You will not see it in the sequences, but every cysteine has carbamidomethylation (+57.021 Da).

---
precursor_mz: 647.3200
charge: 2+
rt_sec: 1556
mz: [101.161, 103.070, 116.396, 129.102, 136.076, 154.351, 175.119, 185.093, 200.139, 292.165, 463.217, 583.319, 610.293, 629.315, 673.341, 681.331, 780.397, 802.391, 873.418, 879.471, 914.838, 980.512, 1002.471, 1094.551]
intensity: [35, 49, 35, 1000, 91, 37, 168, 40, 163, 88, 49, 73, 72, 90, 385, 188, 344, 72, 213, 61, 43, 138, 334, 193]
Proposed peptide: YKEAEPLCQR
Posterior probability: 0.99
Mods: only the fixed ones; Formula: C55H88N16O18S; Error: +5.5 ppm; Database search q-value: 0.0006; Source protein: Kinesin light chain 4 (KLC4, Q9NSK0); Protein positions: 311-320; Measured neutral mass: 1292.625 Da; Order not fixed by the main ion series: Y1-K2, P6-L7, C8-Q9
Peak labels:
136.076,immonium Y
175.119,y1
292.165,b2
463.217,y3
673.341,y5
802.391,y6
873.418,y7
1002.471,y8

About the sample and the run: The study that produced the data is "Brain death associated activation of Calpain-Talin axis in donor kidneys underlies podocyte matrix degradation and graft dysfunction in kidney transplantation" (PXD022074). The specimen is from Homo sapiens. Conditions of this sample: run type: fraction series; material: kidney cortex biopsy, pooled; fraction: gel slice 11. Protein cleavage by trypsin. Mass spectrometer used: Q Exactive HF.